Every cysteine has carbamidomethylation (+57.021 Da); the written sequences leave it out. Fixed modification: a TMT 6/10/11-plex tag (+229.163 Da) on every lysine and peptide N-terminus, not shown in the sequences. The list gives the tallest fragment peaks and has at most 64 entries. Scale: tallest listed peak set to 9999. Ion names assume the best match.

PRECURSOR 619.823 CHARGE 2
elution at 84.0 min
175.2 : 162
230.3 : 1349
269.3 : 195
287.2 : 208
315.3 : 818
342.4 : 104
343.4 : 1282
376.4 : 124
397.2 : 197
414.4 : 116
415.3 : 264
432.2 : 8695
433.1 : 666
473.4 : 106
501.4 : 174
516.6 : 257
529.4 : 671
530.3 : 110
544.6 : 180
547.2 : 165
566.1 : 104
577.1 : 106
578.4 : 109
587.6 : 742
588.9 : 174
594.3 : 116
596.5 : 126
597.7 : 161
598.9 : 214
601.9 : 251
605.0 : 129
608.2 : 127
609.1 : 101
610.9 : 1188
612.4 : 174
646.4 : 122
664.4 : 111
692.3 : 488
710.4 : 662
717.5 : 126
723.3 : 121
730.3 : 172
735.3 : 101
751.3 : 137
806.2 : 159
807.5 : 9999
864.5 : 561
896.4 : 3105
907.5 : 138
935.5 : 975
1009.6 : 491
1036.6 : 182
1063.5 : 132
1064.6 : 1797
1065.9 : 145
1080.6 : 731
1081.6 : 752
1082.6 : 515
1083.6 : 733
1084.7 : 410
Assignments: y4 at 432.2 | y6 at 710.4 | y7 at 896.4 | b1 at 343.4 | b4 at 807.5 | b5 at 864.5 | b6 at 935.5 | b7 at 1064.6 | y2-NH3 at 287.2 | y4-NH3 at 415.3 | y6-H2O at 692.3 | a1 at 315.3 | precursor-H2O^2+ at 610.9 | y4 13C at 433.1
Best match: IWYDGAER
Probability: 99%
PTMs: only the fixed ones; Formula: C54[13C]4H84N13[15N]O16; Backbone bonds with an ion: 6 of 7; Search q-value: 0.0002; Observed mass: 1237.631 Da

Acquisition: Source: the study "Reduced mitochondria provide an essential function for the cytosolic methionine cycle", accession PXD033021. Taxon: Paratrimastix pyriformis. Conditions of this sample: material: cells; tmt channels: differential centrifugation subcellular fractions (LOPIT). Proteins were cut into peptides with trypsin. Mass spectrometer Orbitrap Fusion, fragmentation CID. The fragment scans are low resolution (about ±0.5 m/z).